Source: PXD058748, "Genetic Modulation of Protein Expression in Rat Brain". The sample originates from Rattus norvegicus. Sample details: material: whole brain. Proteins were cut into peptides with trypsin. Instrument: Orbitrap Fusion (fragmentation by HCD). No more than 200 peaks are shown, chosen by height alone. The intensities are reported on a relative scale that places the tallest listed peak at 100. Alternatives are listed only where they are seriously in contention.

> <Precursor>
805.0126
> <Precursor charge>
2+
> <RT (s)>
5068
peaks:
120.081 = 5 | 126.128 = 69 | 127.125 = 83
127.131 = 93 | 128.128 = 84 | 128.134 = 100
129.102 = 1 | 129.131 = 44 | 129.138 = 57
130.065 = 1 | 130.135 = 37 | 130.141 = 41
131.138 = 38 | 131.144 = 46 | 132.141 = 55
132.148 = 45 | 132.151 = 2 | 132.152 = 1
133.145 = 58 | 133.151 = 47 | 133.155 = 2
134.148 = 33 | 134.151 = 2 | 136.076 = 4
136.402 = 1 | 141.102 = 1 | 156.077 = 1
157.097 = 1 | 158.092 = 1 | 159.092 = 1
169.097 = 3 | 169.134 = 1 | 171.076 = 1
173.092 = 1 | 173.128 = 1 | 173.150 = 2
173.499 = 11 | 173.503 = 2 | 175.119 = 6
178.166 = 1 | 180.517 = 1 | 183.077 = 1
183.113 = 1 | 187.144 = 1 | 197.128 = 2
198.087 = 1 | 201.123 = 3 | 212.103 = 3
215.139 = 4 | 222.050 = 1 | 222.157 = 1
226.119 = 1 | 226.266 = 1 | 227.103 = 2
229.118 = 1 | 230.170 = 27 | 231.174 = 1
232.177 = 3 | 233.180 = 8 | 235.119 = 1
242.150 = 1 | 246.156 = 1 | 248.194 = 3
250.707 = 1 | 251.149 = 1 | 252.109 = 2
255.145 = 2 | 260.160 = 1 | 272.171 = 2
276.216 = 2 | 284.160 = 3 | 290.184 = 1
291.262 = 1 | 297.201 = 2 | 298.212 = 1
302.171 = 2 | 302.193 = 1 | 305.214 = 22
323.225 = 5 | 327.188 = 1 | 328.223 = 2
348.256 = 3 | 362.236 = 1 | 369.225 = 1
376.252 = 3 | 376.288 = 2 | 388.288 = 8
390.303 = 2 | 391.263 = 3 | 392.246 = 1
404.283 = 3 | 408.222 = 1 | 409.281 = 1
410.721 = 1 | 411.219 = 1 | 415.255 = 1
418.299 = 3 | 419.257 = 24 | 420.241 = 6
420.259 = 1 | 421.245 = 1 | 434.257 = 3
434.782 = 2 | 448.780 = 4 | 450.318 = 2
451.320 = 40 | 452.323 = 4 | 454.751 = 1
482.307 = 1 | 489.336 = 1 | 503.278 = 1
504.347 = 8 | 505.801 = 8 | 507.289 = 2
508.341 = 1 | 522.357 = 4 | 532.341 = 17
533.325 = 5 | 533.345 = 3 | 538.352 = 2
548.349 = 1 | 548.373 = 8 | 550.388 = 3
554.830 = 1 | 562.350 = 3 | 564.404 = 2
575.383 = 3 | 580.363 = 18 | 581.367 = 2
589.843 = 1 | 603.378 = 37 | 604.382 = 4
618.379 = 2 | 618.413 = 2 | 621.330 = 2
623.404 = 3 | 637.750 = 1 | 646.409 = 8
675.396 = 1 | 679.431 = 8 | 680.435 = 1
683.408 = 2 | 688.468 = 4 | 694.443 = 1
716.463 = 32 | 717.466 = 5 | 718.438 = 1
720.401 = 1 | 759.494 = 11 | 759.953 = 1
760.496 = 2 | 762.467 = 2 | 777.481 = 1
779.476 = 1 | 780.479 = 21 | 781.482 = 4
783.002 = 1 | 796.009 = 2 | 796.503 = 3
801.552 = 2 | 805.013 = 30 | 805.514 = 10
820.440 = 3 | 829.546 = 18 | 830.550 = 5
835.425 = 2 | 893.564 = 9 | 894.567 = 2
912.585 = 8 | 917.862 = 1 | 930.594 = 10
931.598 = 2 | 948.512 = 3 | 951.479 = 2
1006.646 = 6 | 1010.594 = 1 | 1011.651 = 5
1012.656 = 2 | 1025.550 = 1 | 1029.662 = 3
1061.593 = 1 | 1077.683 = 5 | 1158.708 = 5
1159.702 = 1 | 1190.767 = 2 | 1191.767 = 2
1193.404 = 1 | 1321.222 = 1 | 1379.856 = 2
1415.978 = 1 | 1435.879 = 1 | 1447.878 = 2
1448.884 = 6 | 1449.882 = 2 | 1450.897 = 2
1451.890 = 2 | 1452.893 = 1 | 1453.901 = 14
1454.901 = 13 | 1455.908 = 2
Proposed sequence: (tmtpro)-NLALLTVEK(tmtpro)
Assignment confidence: high, 99%
Elemental formula: C61[13C]14H131N13[15N]4O20
Theoretical neutral mass: 1608.0107 Da
Error: -0.1 ppm
Matched intensity: 80%
Cleavages seen: 8 of 8
From protein: Ubiquitin carboxyl-terminal hydrolase 19 (Usp19, Q6J1Y9)
Observed mass: 1608.011 Da
Order taken from the database: none
Ion assignments: 126.128 [reporter], 127.125 [reporter], 127.131 [reporter], 128.128 [reporter], 128.134 [reporter], 129.131 [reporter], 129.138 [reporter], 130.135 [reporter], 130.141 [reporter], 131.138 [reporter], 131.144 [reporter], 132.141 [reporter], 132.148 [reporter], 132.151 [reporter], 132.152 [reporter], 133.145 [reporter], 133.151 [reporter], 133.155 [reporter], 134.148 [reporter], 134.151 [reporter], 173.128 [internal TV-CO], 183.113 [internal TV-H2O], 187.144 [internal LT-CO], 197.128 [internal LT-H2O], 201.123 [internal TV], 215.139 [internal LT], 229.118 [internal VE], 298.212 [internal LAL], 305.214 [intact tag], 328.223 [internal LLT], 391.263 [a1], 419.257 [b1], 420.259 [b1 iso1], 451.320 [y1], 452.323 [y1 iso1], 504.347 [a2], 532.341 [b2], 533.345 [b2 iso1], 562.350 [y2-H2O], 575.383 [a3], 580.363 [y2], 581.367 [y2 iso1], 603.378 [b3], 604.382 [b3 iso1], 679.431 [y3], 680.435 [y3 iso1], 688.468 [a4], 716.463 [b4], 717.466 [b4 iso1], 762.467 [y4-H2O], 780.479 [y4], 781.482 [y4 iso1], 796.009 [precursor-H2O++], 796.503 [precursor-NH3++], 801.552 [a5], 805.013 [precursor++], 805.514 [precursor++ iso1], 829.546 [b5], 830.550 [b5 iso1], 893.564 [y5], 894.567 [y5 iso1], 912.585 [b6-H2O], 930.594 [b6], 931.598 [b6 iso1], 1006.646 [y6], 1011.651 [b7-H2O], 1012.656 [b7-H2O iso1], 1029.662 [b7], 1077.683 [y7], 1158.708 [b8], 1159.702 [b8 iso1], 1190.767 [y8], 1191.767 [y8 iso1]